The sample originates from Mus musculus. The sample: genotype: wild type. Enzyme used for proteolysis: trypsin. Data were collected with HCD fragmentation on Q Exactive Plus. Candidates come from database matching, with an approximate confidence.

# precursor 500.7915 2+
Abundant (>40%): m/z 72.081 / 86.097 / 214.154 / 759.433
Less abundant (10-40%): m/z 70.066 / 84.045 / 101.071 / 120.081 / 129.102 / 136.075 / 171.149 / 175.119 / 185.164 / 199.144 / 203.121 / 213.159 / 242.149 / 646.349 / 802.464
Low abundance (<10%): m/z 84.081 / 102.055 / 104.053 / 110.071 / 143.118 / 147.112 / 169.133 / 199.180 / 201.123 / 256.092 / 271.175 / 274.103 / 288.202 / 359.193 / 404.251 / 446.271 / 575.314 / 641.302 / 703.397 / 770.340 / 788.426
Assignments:
175.119 → y1 +R
446.271 → y4 +LTG
575.314 → y5 +E
646.349 → y6 +A
759.433 → y7 +L
242.149 → b2 +[Carbamidomethyl]-AI
101.071 → a1
214.154 → a2
84.045 → immonium E-H2O
86.097 → immonium L/I
102.055 → immonium E
Peptide matches:
1) [Carbamidomethyl]-AILAELTGR: fair, 65%
2) something unlisted: speculative, 35%
Neutral mass: 999.568 Da